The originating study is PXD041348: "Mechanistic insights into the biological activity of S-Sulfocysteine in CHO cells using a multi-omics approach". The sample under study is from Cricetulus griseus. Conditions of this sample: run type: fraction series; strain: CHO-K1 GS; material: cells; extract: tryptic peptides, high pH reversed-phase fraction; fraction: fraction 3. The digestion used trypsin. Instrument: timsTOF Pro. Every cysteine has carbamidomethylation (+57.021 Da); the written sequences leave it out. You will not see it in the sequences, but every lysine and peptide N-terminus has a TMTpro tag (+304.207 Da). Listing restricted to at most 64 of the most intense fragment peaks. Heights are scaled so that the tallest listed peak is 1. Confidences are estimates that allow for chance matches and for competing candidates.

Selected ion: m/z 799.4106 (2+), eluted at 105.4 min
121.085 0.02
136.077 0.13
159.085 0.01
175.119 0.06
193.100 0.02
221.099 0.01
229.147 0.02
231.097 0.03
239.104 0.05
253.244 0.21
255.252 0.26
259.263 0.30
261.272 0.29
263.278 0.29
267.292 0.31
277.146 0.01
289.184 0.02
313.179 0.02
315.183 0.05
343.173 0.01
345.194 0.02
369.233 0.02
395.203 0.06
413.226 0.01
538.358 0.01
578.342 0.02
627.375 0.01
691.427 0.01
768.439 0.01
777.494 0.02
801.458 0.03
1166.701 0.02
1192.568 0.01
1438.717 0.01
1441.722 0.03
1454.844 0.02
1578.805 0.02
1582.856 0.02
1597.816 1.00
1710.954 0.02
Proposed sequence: TTALSFYDGYR (favoured)
Fragment assignments: 136.077 (imm. Y), 175.119 (y1), 395.203 (y3), 578.342 (b3), 691.427 (b4), 1192.568 (y10), 1597.816 (precursor)